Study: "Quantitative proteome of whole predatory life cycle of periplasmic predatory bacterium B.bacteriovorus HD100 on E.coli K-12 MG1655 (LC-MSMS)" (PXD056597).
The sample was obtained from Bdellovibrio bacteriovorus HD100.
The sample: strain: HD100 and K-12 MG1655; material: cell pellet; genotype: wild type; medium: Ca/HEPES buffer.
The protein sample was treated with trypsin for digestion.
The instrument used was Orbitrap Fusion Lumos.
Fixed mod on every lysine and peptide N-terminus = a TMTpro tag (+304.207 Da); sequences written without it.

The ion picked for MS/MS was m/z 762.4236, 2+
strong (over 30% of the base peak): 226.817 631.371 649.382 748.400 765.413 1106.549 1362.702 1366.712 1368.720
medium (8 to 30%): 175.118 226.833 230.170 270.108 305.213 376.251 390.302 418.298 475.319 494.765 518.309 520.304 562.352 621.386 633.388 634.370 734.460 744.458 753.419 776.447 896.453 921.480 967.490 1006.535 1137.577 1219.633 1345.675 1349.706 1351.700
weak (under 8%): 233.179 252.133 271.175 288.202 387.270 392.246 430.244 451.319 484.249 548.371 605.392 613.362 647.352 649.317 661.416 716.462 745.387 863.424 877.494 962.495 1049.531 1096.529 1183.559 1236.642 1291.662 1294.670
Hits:
- LGSVDTEMVIR (confidence 99%)
From protein: ABC-type antimicrobial peptide transporter, ATPase component (Bd1111, Q6MNW9); Protein's organism: Bdellovibrio bacteriovorus; Measured neutral mass: 1522.833 Da
Explained peaks: 175.118 y1, 288.202 y2, 387.270 y3, 518.309 y4, 647.352 y5, 748.400 y6, 863.424 y7, 962.495 y8, 1049.531 y9, 1106.549 y10, 418.298 b1, 475.319 b2, 562.352 b3, 661.416 b4, 776.447 b5, 877.494 b6, 1006.535 b7, 1137.577 b8, 1236.642 b9, 271.175 y2-NH3, 390.302 a1, 753.419 precursor-H2O(2+), 305.213 tag ion